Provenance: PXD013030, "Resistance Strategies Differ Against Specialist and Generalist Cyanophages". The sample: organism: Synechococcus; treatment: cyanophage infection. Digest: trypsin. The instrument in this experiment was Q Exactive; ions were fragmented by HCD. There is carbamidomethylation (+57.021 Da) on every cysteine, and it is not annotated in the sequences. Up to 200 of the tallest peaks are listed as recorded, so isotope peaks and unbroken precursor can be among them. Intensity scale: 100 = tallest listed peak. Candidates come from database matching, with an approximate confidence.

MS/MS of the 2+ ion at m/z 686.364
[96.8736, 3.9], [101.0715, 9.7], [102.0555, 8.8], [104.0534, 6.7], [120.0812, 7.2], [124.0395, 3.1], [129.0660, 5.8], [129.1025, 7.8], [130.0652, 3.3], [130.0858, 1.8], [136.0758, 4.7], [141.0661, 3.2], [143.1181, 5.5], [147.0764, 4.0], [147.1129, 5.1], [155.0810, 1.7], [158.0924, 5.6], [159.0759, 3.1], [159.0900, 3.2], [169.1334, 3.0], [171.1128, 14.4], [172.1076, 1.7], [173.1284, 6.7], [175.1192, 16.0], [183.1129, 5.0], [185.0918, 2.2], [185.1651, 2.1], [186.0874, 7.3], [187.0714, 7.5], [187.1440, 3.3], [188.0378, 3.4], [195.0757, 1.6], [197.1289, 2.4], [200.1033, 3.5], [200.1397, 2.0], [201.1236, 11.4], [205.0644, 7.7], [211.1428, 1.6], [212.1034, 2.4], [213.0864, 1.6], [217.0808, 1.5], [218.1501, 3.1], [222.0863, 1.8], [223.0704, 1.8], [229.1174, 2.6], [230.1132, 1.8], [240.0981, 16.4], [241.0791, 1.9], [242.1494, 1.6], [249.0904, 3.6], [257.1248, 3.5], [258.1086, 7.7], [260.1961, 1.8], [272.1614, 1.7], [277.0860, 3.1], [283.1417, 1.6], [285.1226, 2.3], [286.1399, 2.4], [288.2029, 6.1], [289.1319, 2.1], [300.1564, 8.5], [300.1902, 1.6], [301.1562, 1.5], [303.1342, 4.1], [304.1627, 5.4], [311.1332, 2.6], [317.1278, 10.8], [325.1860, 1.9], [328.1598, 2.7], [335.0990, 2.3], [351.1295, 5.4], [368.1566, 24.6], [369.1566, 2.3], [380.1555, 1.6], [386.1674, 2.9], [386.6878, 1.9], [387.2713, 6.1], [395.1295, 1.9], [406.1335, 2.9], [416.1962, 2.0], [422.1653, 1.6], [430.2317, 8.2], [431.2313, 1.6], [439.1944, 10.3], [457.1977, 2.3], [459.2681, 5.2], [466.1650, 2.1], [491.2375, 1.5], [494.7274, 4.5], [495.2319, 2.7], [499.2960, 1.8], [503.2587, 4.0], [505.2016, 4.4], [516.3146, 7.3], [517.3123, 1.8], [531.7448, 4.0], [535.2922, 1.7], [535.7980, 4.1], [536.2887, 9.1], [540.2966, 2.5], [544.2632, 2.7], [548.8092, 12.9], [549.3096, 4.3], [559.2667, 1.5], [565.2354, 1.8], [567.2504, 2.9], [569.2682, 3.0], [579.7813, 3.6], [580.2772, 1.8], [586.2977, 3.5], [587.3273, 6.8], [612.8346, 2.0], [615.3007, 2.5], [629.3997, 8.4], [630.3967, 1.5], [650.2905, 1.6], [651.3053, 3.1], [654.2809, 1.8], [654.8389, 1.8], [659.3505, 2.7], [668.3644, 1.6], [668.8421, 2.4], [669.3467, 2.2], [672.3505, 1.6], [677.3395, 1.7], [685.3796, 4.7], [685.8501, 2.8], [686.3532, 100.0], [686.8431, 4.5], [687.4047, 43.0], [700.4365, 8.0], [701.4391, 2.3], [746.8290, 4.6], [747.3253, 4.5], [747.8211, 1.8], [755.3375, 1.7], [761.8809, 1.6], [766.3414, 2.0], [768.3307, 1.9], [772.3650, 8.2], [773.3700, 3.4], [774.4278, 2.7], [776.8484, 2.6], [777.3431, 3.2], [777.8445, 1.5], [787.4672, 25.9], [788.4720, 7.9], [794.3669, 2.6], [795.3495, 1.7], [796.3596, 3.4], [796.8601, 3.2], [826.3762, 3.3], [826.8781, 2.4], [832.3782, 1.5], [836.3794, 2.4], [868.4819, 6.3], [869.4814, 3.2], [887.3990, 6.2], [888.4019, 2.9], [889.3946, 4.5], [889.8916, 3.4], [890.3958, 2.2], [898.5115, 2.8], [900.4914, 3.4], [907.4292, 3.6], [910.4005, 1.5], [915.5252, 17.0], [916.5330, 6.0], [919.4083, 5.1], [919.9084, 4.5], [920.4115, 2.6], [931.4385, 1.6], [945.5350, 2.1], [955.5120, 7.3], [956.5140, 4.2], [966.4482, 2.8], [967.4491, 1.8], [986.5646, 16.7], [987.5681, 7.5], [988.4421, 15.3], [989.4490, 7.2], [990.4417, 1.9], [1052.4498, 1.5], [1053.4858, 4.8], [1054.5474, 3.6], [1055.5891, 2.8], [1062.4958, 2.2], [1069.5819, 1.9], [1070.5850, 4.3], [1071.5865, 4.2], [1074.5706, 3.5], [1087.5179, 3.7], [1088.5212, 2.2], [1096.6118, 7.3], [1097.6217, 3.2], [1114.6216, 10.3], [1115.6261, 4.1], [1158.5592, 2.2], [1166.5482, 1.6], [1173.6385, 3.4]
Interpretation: EQQAQSALEVIR
Assignment confidence: near certain
Modifications: none
Backbone bonds with an ion: 10 of 11
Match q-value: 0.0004
Observed mass: 1370.713 Da
Residues the ladder does not order: E1-Q2
Ion assignments: 101.07 is Q immonium, 102.06 is a1, 158.09 is y1-NH3, 175.12 is y1, 230.11 is a2, 240.10 is b2-H2O, 241.08 is b2-NH3, 258.11 is b2, 272.16 is int(SAL), 288.20 is y2, 328.16 is int(QQA), 368.16 is b3-H2O, 369.16 is b3-H2O+i, 386.17 is b3, 387.27 is y3, 439.19 is b4-H2O, 516.31 is y4, 548.81 is y10-H2O²⁺, 549.31 is y10-H2O²⁺+i, 567.25 is b5-H2O, 612.83 is y11-H2O²⁺, 629.40 is y5, 654.28 is b6-H2O, 700.44 is y6, 701.44 is y6+i, 787.47 is y7, 788.47 is y7+i, 915.53 is y8, 916.53 is y8+i, 986.56 is y9, 987.57 is y9+i, 1096.61 is y10-H2O, 1097.62 is y10-H2O+i, 1114.62 is y10, 1115.63 is y10+i